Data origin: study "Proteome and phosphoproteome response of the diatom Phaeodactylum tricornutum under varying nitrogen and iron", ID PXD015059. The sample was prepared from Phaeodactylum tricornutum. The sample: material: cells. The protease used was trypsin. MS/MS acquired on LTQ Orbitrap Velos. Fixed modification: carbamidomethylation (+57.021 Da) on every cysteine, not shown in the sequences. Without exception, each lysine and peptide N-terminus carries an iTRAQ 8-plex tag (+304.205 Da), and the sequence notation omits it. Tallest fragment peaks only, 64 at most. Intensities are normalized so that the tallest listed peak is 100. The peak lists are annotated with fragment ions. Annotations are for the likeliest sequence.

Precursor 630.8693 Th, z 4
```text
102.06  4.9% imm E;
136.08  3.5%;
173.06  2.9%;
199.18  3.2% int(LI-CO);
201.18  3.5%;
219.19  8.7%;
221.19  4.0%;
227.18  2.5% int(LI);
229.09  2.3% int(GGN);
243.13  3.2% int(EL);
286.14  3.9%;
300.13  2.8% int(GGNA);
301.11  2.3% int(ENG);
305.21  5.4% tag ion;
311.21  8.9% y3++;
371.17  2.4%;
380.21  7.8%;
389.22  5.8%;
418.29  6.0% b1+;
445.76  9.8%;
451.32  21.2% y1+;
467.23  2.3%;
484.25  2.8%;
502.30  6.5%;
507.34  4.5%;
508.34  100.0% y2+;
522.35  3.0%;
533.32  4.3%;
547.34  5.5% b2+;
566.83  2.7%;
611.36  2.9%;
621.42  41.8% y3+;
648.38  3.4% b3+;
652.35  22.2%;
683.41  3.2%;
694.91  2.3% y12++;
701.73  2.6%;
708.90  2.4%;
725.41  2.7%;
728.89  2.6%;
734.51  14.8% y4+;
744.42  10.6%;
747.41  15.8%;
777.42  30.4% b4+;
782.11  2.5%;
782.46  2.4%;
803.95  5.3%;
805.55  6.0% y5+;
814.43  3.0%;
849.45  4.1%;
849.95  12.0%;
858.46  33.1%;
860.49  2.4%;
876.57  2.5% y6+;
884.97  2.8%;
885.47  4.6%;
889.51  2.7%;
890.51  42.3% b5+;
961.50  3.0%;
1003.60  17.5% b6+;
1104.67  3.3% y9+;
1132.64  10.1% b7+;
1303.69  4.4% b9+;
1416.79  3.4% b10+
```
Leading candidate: IQ[+0.9840]TELIENGLGGNAALLGK (confidence 99%)
PTMs: deamidation on Q2
Formula: C97[13C]14H190N28[15N]2O35
Monoisotopic mass: 2519.4420 Da
Error: +2.4 ppm
Bond coverage: 15 of 18
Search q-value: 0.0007
From protein: Uncharacterized protein (PTTT1_LOCUS34323, A0A8J9SD87)
Species: Phaeodactylum tricornutum
Residues the ladder does not order: N8-G9, G11-N13